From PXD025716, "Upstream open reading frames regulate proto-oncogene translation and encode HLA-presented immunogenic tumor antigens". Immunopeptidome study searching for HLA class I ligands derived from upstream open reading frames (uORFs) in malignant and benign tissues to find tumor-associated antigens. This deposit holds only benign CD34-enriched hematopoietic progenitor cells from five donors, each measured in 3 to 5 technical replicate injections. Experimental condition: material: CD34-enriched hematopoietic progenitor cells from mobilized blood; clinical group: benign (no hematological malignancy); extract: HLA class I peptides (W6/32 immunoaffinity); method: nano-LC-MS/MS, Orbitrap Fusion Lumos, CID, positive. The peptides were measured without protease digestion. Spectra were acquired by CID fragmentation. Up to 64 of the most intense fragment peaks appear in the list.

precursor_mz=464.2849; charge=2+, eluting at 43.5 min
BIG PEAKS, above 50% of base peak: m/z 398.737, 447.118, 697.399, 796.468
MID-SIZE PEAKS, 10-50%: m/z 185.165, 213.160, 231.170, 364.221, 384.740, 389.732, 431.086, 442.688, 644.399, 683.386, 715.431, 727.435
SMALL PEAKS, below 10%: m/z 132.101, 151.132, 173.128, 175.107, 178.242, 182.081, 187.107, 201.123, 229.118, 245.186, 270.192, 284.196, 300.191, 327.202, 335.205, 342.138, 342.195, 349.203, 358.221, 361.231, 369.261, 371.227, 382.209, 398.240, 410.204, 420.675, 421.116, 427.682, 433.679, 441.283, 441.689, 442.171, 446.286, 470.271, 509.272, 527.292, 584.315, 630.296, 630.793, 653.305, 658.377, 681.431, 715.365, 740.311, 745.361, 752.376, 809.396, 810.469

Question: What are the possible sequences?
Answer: {"IREAGGIVI": "99%"}

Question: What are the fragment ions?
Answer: y1 132.10; y2-H2O 213.16; y2 231.17; b2 270.19; int(GGIV) 327.20; b7++ 349.20; b3-NH3 382.21; b8-H2O++ 389.73; b8++ 398.74; b4 470.27; b5 527.29; b6 584.32; y7 658.38; b7 697.40; b8 796.47

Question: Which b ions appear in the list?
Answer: b2, b4, b5, b6, b7 and b8.

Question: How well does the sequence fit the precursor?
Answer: The computed m/z is 464.2847; the error is therefore +0.4 ppm.

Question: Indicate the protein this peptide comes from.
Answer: Inositol monophosphatase 2 (IMPA2, O14732), residues 239 to 247.

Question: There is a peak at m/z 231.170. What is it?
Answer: m/z 231.170, ion y2, the last 2 residues (VI), charge 1+.